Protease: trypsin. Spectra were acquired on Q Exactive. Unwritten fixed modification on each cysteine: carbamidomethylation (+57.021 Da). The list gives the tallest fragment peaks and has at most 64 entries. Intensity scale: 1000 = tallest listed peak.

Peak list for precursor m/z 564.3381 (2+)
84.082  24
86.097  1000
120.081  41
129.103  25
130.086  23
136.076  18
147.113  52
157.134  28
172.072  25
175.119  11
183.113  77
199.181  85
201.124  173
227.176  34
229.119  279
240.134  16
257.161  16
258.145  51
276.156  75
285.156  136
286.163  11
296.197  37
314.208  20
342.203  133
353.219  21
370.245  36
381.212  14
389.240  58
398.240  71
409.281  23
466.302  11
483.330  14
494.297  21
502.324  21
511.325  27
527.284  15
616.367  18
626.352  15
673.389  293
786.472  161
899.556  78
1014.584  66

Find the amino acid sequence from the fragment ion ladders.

A precursor at m/z 564.3381 with charge 2+ means a neutral mass of 1126.662 Da.

From the C-terminus, the y series, with water plus one proton (19.018) as its origin:
y1 147.113: +128.095 = K
y2 276.156: +129.043 = E
y3 389.240: +113.084 = L/I
y4 502.324: +113.084 = L/I
y5 616.367: +114.043 = N
y6 673.389: +57.022 = G
y7 786.472: +113.083 = L/I
y8 899.556: +113.084 = L/I
y9 1014.584: +115.028 = D
Beyond the last y ion, up to the whole peptide (MH+): 113.08 = L/I

With a proton (1.007) as the starting point, the b ladder from the N-terminus reads:
b2 229.119: +228.112 = possibly D + L/I, or E + V, or M + P (order not shown)
b3 342.203: +113.084 = L/I
b 626.352: +284.149 = possibly Q + R (order not shown)

Matched peptide: LDLLGNLIEK. Calculated mass: 1126.660 Da. The masses do not tell L from I, so that choice is not read from the ladders.

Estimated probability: 99%
Annotation:
| m/z | ion |
|---|---|
| 84.082 | immonium K-NH3 |
| 86.097 | immonium L/I |
| 129.103 | y1-H2O |
| 130.086 | y1-NH3 |
| 147.113 | y1 |
| 172.072 | GN internal |
| 199.181 | LL-CO internal |
| 201.124 | a2 |
| 227.176 | LL internal |
| 229.119 | b2 |
| 258.145 | y2-H2O |
| 276.156 | y2 |
| 285.156 | LGN internal |
| 314.208 | a3 |
| 342.203 | b3 |
| 389.240 | y3 |
| 398.240 | LLGN internal |
| 494.297 | b5-H2O |
| 502.324 | y4 |
| 616.367 | y5 |
| 626.352 | b6 |
| 673.389 | y6 |
| 786.472 | y7 |
| 899.556 | y8 |
| 1014.584 | y9 |